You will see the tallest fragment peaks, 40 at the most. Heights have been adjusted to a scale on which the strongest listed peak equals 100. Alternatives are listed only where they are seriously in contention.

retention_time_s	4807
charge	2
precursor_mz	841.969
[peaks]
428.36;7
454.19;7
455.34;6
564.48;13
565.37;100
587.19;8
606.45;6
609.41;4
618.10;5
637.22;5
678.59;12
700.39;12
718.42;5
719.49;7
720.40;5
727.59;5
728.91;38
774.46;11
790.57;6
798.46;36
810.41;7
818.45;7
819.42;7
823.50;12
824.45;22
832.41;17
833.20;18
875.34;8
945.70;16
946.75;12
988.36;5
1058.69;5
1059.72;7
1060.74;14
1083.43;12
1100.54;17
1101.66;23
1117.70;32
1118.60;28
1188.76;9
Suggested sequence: LLGPNAGPDGLIPWTR[+6.0201]
Confidence in the match: very high
Formula: C71[13C]6H121N21O21
Theoretical neutral mass: 1681.9247 Da
Bonds covered: 7 of 15
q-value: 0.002
From protein: Signal transducer and activator of transcription 1 (Stat1, P42225)
Residues: 526-541
Measured neutral mass: 1681.923 Da
Residues the ladder does not order: P4-N5, P8-L11, P13-R16
Fragment ions:
mz,ion
565.37,y4
678.59,y5
1060.74,y9
1117.70,y10
1188.76,y11
700.39,y13++
728.91,y14++
774.46,y6-NH3
945.70,y8-H2O
606.45,b7-NH3
818.45,b9-NH3
1101.66,b12-NH3
833.20,precursor-H2O++
946.75,y8-H2O iso1
1118.60,y10 iso1

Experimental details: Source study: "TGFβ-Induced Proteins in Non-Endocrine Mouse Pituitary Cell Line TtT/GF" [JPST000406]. The material is from Mus musculus. Enzyme: trypsin. Instrument: LTQ Orbitrap. MS2 resolution: low (0.5 m/z tolerance).